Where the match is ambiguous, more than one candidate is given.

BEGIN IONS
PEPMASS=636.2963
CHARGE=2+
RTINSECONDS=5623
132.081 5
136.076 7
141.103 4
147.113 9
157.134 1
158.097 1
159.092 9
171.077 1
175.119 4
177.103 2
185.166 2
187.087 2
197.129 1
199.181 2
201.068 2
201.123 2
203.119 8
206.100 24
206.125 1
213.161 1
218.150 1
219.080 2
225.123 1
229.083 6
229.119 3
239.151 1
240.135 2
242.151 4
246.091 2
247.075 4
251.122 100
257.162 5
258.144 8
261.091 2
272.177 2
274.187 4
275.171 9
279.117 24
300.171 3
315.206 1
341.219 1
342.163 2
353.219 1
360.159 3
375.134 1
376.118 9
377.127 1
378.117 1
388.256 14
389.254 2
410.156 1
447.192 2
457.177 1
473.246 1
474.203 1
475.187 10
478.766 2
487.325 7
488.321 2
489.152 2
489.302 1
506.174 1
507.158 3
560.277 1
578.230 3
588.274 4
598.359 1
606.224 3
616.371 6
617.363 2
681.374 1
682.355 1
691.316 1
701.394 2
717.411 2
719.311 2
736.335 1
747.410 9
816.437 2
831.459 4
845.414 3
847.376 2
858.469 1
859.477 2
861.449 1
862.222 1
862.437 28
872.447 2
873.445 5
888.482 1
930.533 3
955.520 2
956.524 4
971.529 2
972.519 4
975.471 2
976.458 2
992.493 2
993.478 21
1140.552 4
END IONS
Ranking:
* MFMN[Deamidated]MEVLQK	very high
Modifications: deamidation on N4; Formula: C55H90N12O16S3; Monoisotopic mass: 1270.5760 Da; Mass error: +1.6 ppm; Bonds covered: 9 of 9; Precursor neutral mass: 1270.578 Da; Order taken from the database: none
Assignments:
y1	147.113
y2	275.171
y3	388.256
y4	487.325
y5	616.371
y6	747.410
y7	862.437
y8	993.478
y9	1140.552
b2	279.117
b3	410.156
y2-H2O	257.162
y2-NH3	258.144
y5-H2O	598.359
y5-NH3²⁺	300.171
y7-NH3	845.414
y8-H2O	975.471
y8-NH3	976.458
a2	251.122
VL-CO internal	185.166
EV-CO internal	201.123
VL internal	213.161
MN[Deamidated]-CO internal	219.080
EV internal	229.119
LQ internal	242.151
MN[Deamidated] internal	247.075
ME internal	261.091
VLQ internal	341.219
MEV internal	360.159
N[Deamidated]ME internal	376.118
MN[Deamidated]M internal	378.117
MEVL internal	473.246
N[Deamidated]MEV internal	475.187
MN[Deamidated]ME internal	507.158

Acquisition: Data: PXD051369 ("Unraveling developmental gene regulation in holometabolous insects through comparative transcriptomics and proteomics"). Sample species: Bombyx mori. Sample conditions: material: whole animal; time: pupa, day 3 post-pupation; stage: pupa. Digestion: trypsin. The measurements used Orbitrap Exploris 480 as the mass spectrometer and HCD for fragmentation.